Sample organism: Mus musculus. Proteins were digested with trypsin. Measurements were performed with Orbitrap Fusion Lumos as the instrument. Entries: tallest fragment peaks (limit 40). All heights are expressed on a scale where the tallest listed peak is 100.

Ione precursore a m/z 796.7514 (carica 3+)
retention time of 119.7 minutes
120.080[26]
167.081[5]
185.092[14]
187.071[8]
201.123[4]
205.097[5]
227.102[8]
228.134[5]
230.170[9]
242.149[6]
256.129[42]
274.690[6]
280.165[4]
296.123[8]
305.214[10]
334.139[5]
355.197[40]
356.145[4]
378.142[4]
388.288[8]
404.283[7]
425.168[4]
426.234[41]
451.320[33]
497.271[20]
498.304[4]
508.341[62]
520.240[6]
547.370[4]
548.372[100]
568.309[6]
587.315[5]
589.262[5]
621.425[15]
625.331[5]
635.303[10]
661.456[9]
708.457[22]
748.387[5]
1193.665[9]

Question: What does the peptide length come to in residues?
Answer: Residues: 21.

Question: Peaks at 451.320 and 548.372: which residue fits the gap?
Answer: Observed 97.052, residue mass 97.053, matched to proline (P).

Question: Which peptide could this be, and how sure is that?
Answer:
1) [Acetyl]-AAAVAAAGAGEPLS[Phospho]PEELLPK[TMTpro], 99%

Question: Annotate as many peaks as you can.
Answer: b(2)-18 = 167.08, b(2) = 185.09, int(GE) = 187.07, int(EP) = 227.10, a(3) = 228.13, int(AAV) = 242.15, b(3) = 256.13, y(2)^2 = 274.69, cleaved tag = 305.21, b(4) = 355.20, int(PEE) = 356.15, int(PLS[Phospho]) = 378.14, b(5) = 426.23, y(1) = 451.32, b(6) = 497.27, y(2) = 548.37, b(7) = 568.31, b(8) = 625.33, y(3) = 661.46

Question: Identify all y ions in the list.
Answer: y1, y2 and y3.

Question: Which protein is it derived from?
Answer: Mitochondrial import receptor subunit TOM22 homolog (Tomm22, Q9CPQ3), residues 2 to 22.